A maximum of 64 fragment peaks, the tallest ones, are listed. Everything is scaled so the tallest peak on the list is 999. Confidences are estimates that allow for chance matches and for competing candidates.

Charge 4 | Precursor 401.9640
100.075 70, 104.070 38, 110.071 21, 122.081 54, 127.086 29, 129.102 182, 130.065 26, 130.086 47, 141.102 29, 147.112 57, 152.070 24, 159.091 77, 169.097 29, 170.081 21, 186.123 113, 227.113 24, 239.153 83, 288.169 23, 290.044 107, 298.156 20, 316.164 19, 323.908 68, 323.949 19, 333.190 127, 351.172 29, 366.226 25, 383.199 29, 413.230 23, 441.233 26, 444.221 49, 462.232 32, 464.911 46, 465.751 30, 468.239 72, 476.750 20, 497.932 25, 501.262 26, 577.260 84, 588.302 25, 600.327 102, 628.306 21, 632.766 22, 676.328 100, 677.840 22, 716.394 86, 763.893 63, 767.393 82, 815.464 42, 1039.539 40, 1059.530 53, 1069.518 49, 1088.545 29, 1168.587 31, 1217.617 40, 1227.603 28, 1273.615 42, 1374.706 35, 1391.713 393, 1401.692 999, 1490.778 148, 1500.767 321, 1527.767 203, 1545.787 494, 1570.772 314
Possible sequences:
  NVFRHFKVDEWK: 99%
Modified residues: none; Elemental formula: C76H109N21O18; Calculated mass: 1603.8259 Da; Precursor error: +0.6 ppm; Explained intensity: 28%; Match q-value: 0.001; From protein: WD repeat domain 90 (WDR90, A0ABI0NNF1); Position in protein: 11-22; Species: Bos taurus; Precursor neutral mass: 1603.827 Da
Peak assignments: 110.071 (imm H) | 129.102 (y1-H2O) | 130.086 (y1-NH3) | 147.112 (y1) | 159.091 (imm W) | 186.123 (a2) | 316.164 (y2-NH3) | 333.190 (y2) | 413.230 (int HFK) | 441.233 (int FRH) | 444.221 (y3-H2O) | 462.232 (y3) | 577.260 (y4) | 588.302 (int FRHF) | 628.306 (b10-NH3 2+) | 676.328 (y5) | 1088.545 (y8) | 1391.713 (y10) | 1490.778 (y11)

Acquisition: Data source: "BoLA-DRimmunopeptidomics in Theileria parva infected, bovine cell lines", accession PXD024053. Taxon: Bos taurus. The peptides went into the measurement without being digested by a protease.